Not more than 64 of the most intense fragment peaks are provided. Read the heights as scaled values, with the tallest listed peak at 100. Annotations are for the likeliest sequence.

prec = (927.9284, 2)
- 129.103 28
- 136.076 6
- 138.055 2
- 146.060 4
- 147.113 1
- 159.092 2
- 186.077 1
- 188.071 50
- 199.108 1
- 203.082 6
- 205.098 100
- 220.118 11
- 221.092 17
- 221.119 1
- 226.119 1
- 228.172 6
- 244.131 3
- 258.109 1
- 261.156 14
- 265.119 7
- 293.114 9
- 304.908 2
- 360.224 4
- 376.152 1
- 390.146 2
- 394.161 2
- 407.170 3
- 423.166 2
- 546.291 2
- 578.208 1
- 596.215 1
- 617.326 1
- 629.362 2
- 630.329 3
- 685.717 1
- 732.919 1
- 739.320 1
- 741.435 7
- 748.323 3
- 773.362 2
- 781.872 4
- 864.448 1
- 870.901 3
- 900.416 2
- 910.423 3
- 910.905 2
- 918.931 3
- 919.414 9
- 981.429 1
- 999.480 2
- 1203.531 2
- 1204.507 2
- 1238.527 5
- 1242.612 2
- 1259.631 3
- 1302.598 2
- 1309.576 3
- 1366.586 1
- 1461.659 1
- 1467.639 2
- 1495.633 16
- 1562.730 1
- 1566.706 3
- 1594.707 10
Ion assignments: 1495.633 (b14), 261.156 (y2), 1594.707 (b15), 919.414 (precursor-NH3²⁺), 293.114 (b2), 265.119 (a2), 136.076 (imm. Y), 1238.527 (b11), 360.224 (y3), 781.872 (y15²⁺), 1566.706 (a15), 918.931 (precursor-H2O²⁺), 244.131 (y2-NH3), 748.323 (b14²⁺), 1309.576 (b12), 630.329 (y12²⁺), 1259.631 (y12), 394.161 (b3), 1467.639 (a14), 773.362 (y15-NH3²⁺), 1242.612 (y12-NH3), 546.291 (y5), 617.326 (y6), 1366.586 (b13), 1562.730 (y15), 258.109 (int(EAG)), 739.320 (b14-H2O²⁺), 596.215 (b5), 578.208 (b5-H2O), 376.152 (b3-H2O), 981.429 (b9)
Proposed peptide: YETSDGTARQEAGEVKN 0.99
Mods: none
Precursor error: +1.7 ppm
Cleavages seen: 9 of 16
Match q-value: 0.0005
Protein: Uncharacterized protein (HERILL_LOCUS6156, A0A7R8ULS8)
Residues: 44-60
Organism: Hermetia illucens
Order taken from the database: Y1-E2, S4-D5, G6-R9, Q10-E11, K16-N17

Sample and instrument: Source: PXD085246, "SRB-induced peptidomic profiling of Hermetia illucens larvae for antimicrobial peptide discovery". Species: Hermetia illucens. Whole larvae collected 24 h after injection were ground in liquid nitrogen and lysed in 8 M urea with protease inhibitor, sonicated and centrifuged; peptides were collected by ultrafiltration and analysed by EASY-nLC 1200 nanoLC-MS/MS on a Q Exactive HF-X. The sample: material: whole larvae; time: fifth-instar larvae, 24 h after challenge; treatment: untreated control; extract: 8 M urea lysate, ultrafiltration filtrate (peptides). Data were acquired on peptides that had not been treated with a protease. Setup: Q Exactive HF-X, HCD.